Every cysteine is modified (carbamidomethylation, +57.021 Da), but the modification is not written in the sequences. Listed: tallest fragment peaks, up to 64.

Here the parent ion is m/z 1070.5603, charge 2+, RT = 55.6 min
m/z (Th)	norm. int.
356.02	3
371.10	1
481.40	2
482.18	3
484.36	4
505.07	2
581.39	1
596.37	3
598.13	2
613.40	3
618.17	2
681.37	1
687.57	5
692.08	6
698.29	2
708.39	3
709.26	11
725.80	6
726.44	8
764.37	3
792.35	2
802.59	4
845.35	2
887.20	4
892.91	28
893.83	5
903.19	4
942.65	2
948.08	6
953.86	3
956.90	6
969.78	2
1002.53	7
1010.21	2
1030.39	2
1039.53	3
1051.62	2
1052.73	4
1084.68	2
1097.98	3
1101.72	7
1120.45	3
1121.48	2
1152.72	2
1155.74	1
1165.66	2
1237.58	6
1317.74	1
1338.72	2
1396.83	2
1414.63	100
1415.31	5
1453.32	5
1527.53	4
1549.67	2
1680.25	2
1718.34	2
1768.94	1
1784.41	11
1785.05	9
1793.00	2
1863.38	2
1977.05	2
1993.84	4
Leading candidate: LNQPCIPSEVVTDIENALK
Confidence: 0.90
Modified residues: only the fixed ones
Chemical formula: C92H154N24O32S
Monoisotopic mass: 2139.0882 Da
Explained intensity: 67%
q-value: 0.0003
Order not shown by the fragments: L1-N2, P4-C5, P7-E9, I14-L18
Annotated peaks: b3 (356.02); b5-NH3 (596.37); b5 (613.40); y6 (687.57); b6-H2O (708.39); b6-NH3 (709.26); b6 (726.44); y14++ (764.37); y7 (802.59); y16++ (892.91); y17-H2O++ (948.08); y17++ (956.90); y9 (1002.53); b9 (1039.53); y10 (1101.72); b10-H2O (1120.45); b11 (1237.58); b12 (1338.72); y13-H2O (1396.83); y13 (1414.63); y16 (1785.05); b16-NH3 (1793.00); b18-NH3 (1977.05); b18 (1993.84)

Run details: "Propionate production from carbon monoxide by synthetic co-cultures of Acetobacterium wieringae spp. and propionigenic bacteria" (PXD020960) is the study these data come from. The study's record names Acetobacterium wieringae and Anaerotignum neopropionicum DSM 3847. Sample conditions: strain: Acetobacterium wieringae strain JM + Anaerotignum neopropionicum DSM 3847; material: cell pellet; treatment: carbon monoxide with 20 mM acetate; medium: basal medium with 1 mM formate, 0.1 g/L yeast extract, 20 mM acetate, CO/N2/CO2 (50:30:20) headspace; time: day 4; extract: SDS lysate, in-gel trypsin digest; fraction: gel slice 1. Proteins were cut into peptides with trypsin. Setup: LTQ Orbitrap, CID. MS2 resolution: low (0.5 m/z tolerance).